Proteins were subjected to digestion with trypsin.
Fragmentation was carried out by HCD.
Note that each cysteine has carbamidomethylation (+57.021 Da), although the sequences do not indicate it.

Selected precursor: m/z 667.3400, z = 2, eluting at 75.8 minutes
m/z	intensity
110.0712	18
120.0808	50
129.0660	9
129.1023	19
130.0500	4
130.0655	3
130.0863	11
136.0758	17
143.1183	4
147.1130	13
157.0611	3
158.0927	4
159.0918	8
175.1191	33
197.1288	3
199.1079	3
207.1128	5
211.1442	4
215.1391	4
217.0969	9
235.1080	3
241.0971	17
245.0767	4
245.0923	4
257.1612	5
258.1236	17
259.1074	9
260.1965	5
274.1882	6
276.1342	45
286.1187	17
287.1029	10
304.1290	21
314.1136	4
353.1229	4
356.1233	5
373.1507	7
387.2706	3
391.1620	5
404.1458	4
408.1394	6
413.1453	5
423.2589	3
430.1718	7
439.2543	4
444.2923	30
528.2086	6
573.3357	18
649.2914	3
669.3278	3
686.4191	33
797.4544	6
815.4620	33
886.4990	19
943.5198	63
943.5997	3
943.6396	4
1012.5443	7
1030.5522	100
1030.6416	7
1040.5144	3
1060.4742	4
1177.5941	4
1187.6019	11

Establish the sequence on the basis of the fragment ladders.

The 2+ precursor ion, m/z 667.3400, has neutral mass 1332.665 Da.

y series, reading in from the C-terminus, initial value water plus a proton (19.018):
y1 175.1191: +156.1013 = R
y2 274.1882: +99.0691 = V
y3 387.2706: +113.0824 = L/I
y4 444.2923: +57.0217 = G
y5 573.3357: +129.0434 = E
y6 686.4191: +113.0834 = L/I
y7 815.4620: +129.0429 = E
y8 886.4990: +71.0370 = A
y9 943.5198: +57.0208 = G
y10 1030.5522: +87.0324 = S
Delta (MH+ - last y): 303.12 = maybe M(+15.99) + R; order not shown

Starting from a proton (1.007), the b series reads from the N-terminus:
b1 157.0611: +156.0538 = N with the terminal +42.01
b2 304.1290: +147.0679 = F
b3 391.1620: +87.0330 = S

So the match is (+42.01)-NFSGAELEGLVR, and its mass works out to 1332.667 Da. These steps cannot tell L from I.

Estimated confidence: 99%
Fragment annotation:
1030.5522	y10
943.5198	y9
120.0808	imm F
276.1342	a2
175.1191	y1
686.4191	y6
815.4620	y7
444.2923	y4
304.1290	b2
886.4990	y8
573.3357	y5
286.1187	b2-H2O
287.1029	b2-NH3
129.0660	a1
217.0969	int FS-H2O
373.1507	b3-H2O
1012.5443	y10-H2O
430.1718	b4-H2O
274.1882	y2
797.4544	y7-H2O
257.1612	y2-NH3
207.1128	int FS-CO
391.1620	b3
158.0927	y1-NH3
235.1080	int FS
387.2706	y3
157.0611	b1